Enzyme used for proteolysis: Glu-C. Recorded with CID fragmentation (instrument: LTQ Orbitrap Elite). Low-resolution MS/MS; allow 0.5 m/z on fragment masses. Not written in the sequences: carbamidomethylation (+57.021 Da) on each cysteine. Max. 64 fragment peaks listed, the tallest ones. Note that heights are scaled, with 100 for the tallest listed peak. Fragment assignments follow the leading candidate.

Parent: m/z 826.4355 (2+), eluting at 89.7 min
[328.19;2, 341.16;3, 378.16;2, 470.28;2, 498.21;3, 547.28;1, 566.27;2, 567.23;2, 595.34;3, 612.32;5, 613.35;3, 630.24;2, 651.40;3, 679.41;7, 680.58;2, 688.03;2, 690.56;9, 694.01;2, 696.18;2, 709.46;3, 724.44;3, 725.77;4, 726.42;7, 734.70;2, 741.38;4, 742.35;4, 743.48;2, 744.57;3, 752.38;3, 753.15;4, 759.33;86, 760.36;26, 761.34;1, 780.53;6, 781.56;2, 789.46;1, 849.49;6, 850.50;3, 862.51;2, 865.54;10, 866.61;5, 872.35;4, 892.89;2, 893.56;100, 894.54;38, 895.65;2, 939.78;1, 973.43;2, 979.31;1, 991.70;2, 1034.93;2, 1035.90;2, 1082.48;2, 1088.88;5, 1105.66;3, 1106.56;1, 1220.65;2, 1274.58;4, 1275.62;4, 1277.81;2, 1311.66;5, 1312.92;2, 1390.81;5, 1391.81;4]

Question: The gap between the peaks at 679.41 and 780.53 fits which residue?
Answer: The spacing comes out at 101.12. That corresponds to threonine (T), residue mass 101.05.

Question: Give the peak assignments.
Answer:
m/z 547.28: y5
m/z 759.33: y7 +PD
m/z 872.35: y8 +I
m/z 973.43: y9 +T
m/z 1311.66: y13
m/z 341.16: b3 +ALR
m/z 679.41: b7
m/z 780.53: b8 +T
m/z 893.56: b9 +I
m/z 1105.66: b11 +PD
m/z 1220.65: b12 +D
m/z 1390.81: b14 +GL
m/z 741.38: y7-H2O
m/z 742.35: y7-NH3
m/z 651.40: a7
m/z 865.54: a9
m/z 680.58: b7 iso1
m/z 743.48: y7-NH3 iso1
m/z 760.36: y7 iso1
m/z 781.56: b8 iso1
m/z 894.54: b9 iso1
m/z 1106.56: b11 iso1
m/z 1391.81: b14 iso1

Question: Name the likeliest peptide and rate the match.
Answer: ALRPGAITIPDDGLNE
Probability correct: 99%

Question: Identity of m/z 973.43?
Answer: The ion at m/z 973.43 is y9, corresponding to the last 9 residues (TIPDDGLNE), charge 1+.